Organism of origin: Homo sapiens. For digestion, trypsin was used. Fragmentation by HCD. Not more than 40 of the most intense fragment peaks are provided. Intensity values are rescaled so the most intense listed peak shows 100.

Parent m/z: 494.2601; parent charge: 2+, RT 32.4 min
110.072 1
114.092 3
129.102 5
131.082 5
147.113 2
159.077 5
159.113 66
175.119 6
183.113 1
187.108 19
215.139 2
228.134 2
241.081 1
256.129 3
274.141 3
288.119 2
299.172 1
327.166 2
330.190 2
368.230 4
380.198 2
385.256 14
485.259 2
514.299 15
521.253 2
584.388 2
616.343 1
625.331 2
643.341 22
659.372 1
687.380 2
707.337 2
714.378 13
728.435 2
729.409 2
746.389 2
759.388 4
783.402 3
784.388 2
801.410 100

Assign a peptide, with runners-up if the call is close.
SVSAEEPLR, very strong

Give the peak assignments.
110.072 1 ?
114.092 3 ?
129.102 5 ?
131.082 5 internal-SA-CO
147.113 2 ?
159.077 5 internal-SA
159.113 66 a2
175.119 6 y1
183.113 1 ?
187.108 19 b2
215.139 2 ?
228.134 2 ?
241.081 1 ?
256.129 3 b3-H2O
274.141 3 b3
288.119 2 internal-SAE
299.172 1 ?
327.166 2 b4-H2O
330.190 2 ?
368.230 4 y3-NH3
380.198 2 ?
385.256 14 y3
485.259 2 ?
514.299 15 y4
521.253 2 ?
584.388 2 ?
616.343 1 ?
625.331 2 y5-H2O
643.341 22 y5
659.372 1 ?
687.380 2 ?
707.337 2 ?
714.378 13 y6
728.435 2 ?
729.409 2 ?
746.389 2 ?
759.388 4 ?
783.402 3 y7-H2O
784.388 2 y7-NH3
801.410 100 y7

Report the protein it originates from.
Ret finger protein-like 2 (RFPL2, O75678), residues 333 to 341 (shared; other genes: 1).

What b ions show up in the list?
b2 and b3.

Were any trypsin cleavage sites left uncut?
Count: 0.